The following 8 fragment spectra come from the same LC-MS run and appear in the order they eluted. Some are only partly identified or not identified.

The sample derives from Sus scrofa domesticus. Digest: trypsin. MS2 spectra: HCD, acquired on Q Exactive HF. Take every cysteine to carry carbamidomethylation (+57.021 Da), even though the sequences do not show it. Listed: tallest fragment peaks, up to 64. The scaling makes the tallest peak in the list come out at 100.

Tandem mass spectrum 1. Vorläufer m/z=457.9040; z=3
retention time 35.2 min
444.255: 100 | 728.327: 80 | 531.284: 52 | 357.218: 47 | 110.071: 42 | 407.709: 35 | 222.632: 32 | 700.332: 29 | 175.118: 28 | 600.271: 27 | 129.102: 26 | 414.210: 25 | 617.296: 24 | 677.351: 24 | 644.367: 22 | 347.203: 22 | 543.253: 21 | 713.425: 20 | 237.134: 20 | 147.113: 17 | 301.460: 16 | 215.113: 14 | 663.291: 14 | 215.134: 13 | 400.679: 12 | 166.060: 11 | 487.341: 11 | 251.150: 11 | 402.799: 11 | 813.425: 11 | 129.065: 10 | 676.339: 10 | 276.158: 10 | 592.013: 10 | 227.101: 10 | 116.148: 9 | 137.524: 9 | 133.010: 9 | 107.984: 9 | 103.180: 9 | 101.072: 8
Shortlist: {"ARADEGQLSPATR": 0.99}
Formula: C55H94N20O21
Bonds covered: 8 of 12
Order not fixed by the main ion series: A1-D4, A11-T12
Labelled peaks:
444.255: 100 [y4] | 728.327: 80 [b7] | 531.284: 52 [y5] | 357.218: 47 [?] | 110.071: 42 [?] | 407.709: 35 [?] | 222.632: 32 [y4++] | 700.332: 29 [a7] | 175.118: 28 [y1] | 600.271: 27 [b6] | 129.102: 26 [?] | 414.210: 25 [b4] | 617.296: 24 [?] | 677.351: 24 [?] | 644.367: 22 [y6] | 347.203: 22 [y3] | 543.253: 21 [b5] | 713.425: 20 [?] | 237.134: 20 [?] | 147.113: 17 [?] | 301.460: 16 [?] | 215.113: 14 [?] | 663.291: 14 [?] | 215.134: 13 [?] | 400.679: 12 [?] | 166.060: 11 [?] | 487.341: 11 [?] | 251.150: 11 [?] | 402.799: 11 [?] | 813.425: 11 [?] | 129.065: 10 [?] | 676.339: 10 [?] | 276.158: 10 [?] | 592.013: 10 [?] | 227.101: 10 [?] | 116.148: 9 [?] | 137.524: 9 [?] | 133.010: 9 [?] | 107.984: 9 [?] | 103.180: 9 [?] | 101.072: 8 [Imm-Q]

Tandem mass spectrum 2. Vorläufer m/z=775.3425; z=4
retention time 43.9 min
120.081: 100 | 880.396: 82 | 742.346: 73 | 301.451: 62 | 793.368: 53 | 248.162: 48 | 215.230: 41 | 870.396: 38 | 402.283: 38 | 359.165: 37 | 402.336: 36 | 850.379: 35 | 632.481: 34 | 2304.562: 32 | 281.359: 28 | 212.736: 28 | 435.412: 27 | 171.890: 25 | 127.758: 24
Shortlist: {"DSRPSQAAGDNQGDEAKDQTFSGGTSQDTK": 0.60, "none of these": 0.40}
Labelled peaks:
120.081: 100 [Imm-F] | 880.396: 82 [y9] | 742.346: 73 [b7] | 301.451: 62 [?] | 793.368: 53 [y8] | 248.162: 48 [y2] | 215.230: 41 [?] | 870.396: 38 [b9] | 402.283: 38 [?] | 359.165: 37 [b3] | 402.336: 36 [?] | 850.379: 35 [y16++] | 632.481: 34 [?] | 2304.562: 32 [?] | 281.359: 28 [?] | 212.736: 28 [?] | 435.412: 27 [?] | 171.890: 25 [?] | 127.758: 24 [?]

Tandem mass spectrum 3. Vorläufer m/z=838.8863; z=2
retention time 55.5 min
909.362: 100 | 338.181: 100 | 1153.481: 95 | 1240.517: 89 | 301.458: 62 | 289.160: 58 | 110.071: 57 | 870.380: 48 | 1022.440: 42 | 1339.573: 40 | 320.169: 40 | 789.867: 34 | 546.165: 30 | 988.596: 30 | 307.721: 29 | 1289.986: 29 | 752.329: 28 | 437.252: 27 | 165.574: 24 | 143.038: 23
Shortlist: {"LSHVSPADSGEYVCR": 0.90}
Formula: C70H109N21O25S
Bonds covered: 4 of 14
Order not fixed by the main ion series: L1-H3, P6-D8, S9-R15
Labelled peaks:
909.362: 100 [?] | 338.181: 100 [b3] | 1153.481: 95 [y10] | 1240.517: 89 [y11] | 301.458: 62 [?] | 289.160: 58 [?] | 110.071: 57 [Imm-H] | 870.380: 48 [y7] | 1022.440: 42 [?] | 1339.573: 40 [y12] | 320.169: 40 [b3-H2O] | 789.867: 34 [?] | 546.165: 30 [?] | 988.596: 30 [?] | 307.721: 29 [?] | 1289.986: 29 [?] | 752.329: 28 [?] | 437.252: 27 [b4] | 165.574: 24 [?] | 143.038: 23 [?]

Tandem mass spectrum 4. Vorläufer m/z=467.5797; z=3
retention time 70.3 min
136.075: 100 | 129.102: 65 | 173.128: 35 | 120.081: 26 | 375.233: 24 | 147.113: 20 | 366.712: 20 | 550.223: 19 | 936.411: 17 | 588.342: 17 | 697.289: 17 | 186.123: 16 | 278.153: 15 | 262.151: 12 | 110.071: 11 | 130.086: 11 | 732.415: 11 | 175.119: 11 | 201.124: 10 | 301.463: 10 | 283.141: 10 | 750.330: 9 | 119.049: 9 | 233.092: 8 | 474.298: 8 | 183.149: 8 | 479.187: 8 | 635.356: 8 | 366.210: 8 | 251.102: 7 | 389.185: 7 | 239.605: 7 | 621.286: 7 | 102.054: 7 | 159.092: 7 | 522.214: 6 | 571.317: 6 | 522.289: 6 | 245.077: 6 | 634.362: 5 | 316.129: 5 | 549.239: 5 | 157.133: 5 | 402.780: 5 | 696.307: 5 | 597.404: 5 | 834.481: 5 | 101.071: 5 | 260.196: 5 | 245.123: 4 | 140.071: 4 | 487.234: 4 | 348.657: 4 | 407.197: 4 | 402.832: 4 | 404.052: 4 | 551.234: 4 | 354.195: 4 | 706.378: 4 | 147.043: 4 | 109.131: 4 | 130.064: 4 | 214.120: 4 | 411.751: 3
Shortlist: {"QTEHAFVNVLSR": 0.99}
Formula: C61H97N19O19
Bonds covered: 6 of 11
Order not fixed by the main ion series: Q1-A5, F6-V7
Labelled peaks:
136.075: 100 [?] | 129.102: 65 [?] | 173.128: 35 [?] | 120.081: 26 [Imm-F] | 375.233: 24 [y3] | 147.113: 20 [?] | 366.712: 20 [?] | 550.223: 19 [b5-NH3] | 936.411: 17 [?] | 588.342: 17 [y5] | 697.289: 17 [b6-NH3] | 186.123: 16 [?] | 278.153: 15 [?] | 262.151: 12 [y2] | 110.071: 11 [Imm-H] | 130.086: 11 [?] | 732.415: 11 [?] | 175.119: 11 [y1] | 201.124: 10 [?] | 301.463: 10 [?] | 283.141: 10 [?] | 750.330: 9 [?] | 119.049: 9 [?] | 233.092: 8 [?] | 474.298: 8 [y4] | 183.149: 8 [?] | 479.187: 8 [b4-NH3] | 635.356: 8 [?] | 366.210: 8 [?] | 251.102: 7 [?] | 389.185: 7 [?] | 239.605: 7 [b4-H2O++] | 621.286: 7 [?] | 102.054: 7 [Imm-E] | 159.092: 7 [?] | 522.214: 6 [?] | 571.317: 6 [y5-NH3] | 522.289: 6 [?] | 245.077: 6 [?] | 634.362: 5 [?] | 316.129: 5 [?] | 549.239: 5 [b5-H2O] | 157.133: 5 [?] | 402.780: 5 [?] | 696.307: 5 [b6-H2O] | 597.404: 5 [?] | 834.481: 5 [y7] | 101.071: 5 [a1] | 260.196: 5 [?] | 245.123: 4 [y2-NH3] | 140.071: 4 [?] | 487.234: 4 [?] | 348.657: 4 [b6-H2O++] | 407.197: 4 [b7++] | 402.832: 4 [?] | 404.052: 4 [?] | 551.234: 4 [?] | 354.195: 4 [?] | 706.378: 4 [?] | 147.043: 4 [?] | 109.131: 4 [?] | 130.064: 4 [?] | 214.120: 4 [?] | 411.751: 3 [?]

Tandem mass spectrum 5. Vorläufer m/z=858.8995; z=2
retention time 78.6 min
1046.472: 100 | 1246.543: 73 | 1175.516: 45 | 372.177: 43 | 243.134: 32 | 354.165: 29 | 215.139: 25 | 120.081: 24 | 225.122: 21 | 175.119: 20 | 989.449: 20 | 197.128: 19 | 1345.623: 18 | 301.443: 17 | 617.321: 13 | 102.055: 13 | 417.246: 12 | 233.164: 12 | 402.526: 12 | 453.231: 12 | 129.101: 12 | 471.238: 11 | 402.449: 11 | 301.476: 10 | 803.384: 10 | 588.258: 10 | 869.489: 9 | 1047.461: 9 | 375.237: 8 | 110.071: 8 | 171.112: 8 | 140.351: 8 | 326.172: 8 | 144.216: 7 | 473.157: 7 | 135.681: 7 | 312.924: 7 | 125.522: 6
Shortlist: {"ELEVAEGEGGEAELER": 0.99}
Formula: C70H113N19O31
Bonds covered: 10 of 15
Order not fixed by the main ion series: E1-L2, E8-G9, G10-E11, A12-E13, L14-E15
Labelled peaks:
1046.472: 100 [y10] | 1246.543: 73 [y12] | 1175.516: 45 [y11] | 372.177: 43 [b3] | 243.134: 32 [b2] | 354.165: 29 [b3-H2O] | 215.139: 25 [a2] | 120.081: 24 [?] | 225.122: 21 [b2-H2O] | 175.119: 20 [y1] | 989.449: 20 [y9] | 197.128: 19 [?] | 1345.623: 18 [y13] | 301.443: 17 [?] | 617.321: 13 [y5] | 102.055: 13 [a1] | 417.246: 12 [y3] | 233.164: 12 [?] | 402.526: 12 [?] | 453.231: 12 [b4-H2O] | 129.101: 12 [?] | 471.238: 11 [b4] | 402.449: 11 [?] | 301.476: 10 [?] | 803.384: 10 [y7] | 588.258: 10 [y11++] | 869.489: 9 [?] | 1047.461: 9 [?] | 375.237: 8 [?] | 110.071: 8 [?] | 171.112: 8 [internal VA] | 140.351: 8 [?] | 326.172: 8 [?] | 144.216: 7 [?] | 473.157: 7 [?] | 135.681: 7 [?] | 312.924: 7 [?] | 125.522: 6 [?]

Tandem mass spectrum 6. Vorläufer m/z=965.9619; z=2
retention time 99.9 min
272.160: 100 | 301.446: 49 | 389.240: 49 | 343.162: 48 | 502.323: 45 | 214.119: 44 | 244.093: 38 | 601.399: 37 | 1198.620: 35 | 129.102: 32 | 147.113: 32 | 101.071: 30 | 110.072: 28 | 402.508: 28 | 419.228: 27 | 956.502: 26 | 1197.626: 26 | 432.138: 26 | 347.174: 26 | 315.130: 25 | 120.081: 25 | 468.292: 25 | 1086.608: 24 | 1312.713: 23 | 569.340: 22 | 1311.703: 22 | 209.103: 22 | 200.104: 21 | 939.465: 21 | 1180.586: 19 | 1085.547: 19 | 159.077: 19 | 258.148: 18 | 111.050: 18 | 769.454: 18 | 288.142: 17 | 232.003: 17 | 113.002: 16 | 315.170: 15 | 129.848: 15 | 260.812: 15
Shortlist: {"VNEASGDGDGEDAIVILEK": 0.90}
Formula: C80H131N21O34
Bonds covered: 7 of 18
Order not fixed by the main ion series: V1-N2, A4-D9, G10-I14, L17-E18
Labelled peaks:
272.160: 100 [?] | 301.446: 49 [?] | 389.240: 49 [y3] | 343.162: 48 [b3] | 502.323: 45 [y4] | 214.119: 44 [b2] | 244.093: 38 [?] | 601.399: 37 [y5] | 1198.620: 35 [?] | 129.102: 32 [y1-H2O] | 147.113: 32 [y1] | 101.071: 30 [?] | 110.072: 28 [?] | 402.508: 28 [?] | 419.228: 27 [?] | 956.502: 26 [?] | 1197.626: 26 [?] | 432.138: 26 [?] | 347.174: 26 [?] | 315.130: 25 [internal NEA] | 120.081: 25 [?] | 468.292: 25 [?] | 1086.608: 24 [y10] | 1312.713: 23 [?] | 569.340: 22 [?] | 1311.703: 22 [?] | 209.103: 22 [?] | 200.104: 21 [?] | 939.465: 21 [?] | 1180.586: 19 [?] | 1085.547: 19 [?] | 159.077: 19 [?] | 258.148: 18 [y2-H2O] | 111.050: 18 [?] | 769.454: 18 [?] | 288.142: 17 [?] | 232.003: 17 [?] | 113.002: 16 [?] | 315.170: 15 [a3] | 129.848: 15 [?] | 260.812: 15 [?]

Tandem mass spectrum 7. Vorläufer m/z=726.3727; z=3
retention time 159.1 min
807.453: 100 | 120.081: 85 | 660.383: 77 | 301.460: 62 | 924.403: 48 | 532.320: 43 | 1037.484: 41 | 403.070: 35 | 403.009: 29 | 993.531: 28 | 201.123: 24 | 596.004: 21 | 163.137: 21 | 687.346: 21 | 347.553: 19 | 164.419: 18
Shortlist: {"TVIGDHGDEIFSVFGAPFLR": 0.90}
Formula: C101H149N25O29
Bonds covered: 6 of 19
Order not fixed by the main ion series: T1-V2, I3-E9, F11-V13, G15-A16, P17-R20
Labelled peaks:
807.453: 100 [y7] | 120.081: 85 [Imm-F] | 660.383: 77 [y6] | 301.460: 62 [?] | 924.403: 48 [b9] | 532.320: 43 [y4] | 1037.484: 41 [b10] | 403.070: 35 [?] | 403.009: 29 [?] | 993.531: 28 [?] | 201.123: 24 [b2] | 596.004: 21 [?] | 163.137: 21 [?] | 687.346: 21 [?] | 347.553: 19 [?] | 164.419: 18 [?]

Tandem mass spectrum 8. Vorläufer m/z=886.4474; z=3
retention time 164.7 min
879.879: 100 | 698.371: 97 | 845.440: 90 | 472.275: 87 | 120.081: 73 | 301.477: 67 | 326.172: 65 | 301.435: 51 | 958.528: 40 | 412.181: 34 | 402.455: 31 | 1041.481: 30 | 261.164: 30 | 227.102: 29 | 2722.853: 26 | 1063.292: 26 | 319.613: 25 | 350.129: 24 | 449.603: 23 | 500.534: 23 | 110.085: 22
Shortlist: {"VDLTSNPQGEPLDVSFLFPEPVEK": 0.60, "none of these": 0.40}
Labelled peaks:
879.879: 100 [?] | 698.371: 97 [y6] | 845.440: 90 [y7] | 472.275: 87 [y4] | 120.081: 73 [Imm-F] | 301.477: 67 [?] | 326.172: 65 [internal PLD] | 301.435: 51 [?] | 958.528: 40 [y8] | 412.181: 34 [internal PQGE] | 402.455: 31 [?] | 1041.481: 30 [b10] | 261.164: 30 [?] | 227.102: 29 [internal EP] | 2722.853: 26 [?] | 1063.292: 26 [?] | 319.613: 25 [?] | 350.129: 24 [?] | 449.603: 23 [?] | 500.534: 23 [?] | 110.085: 22 [?]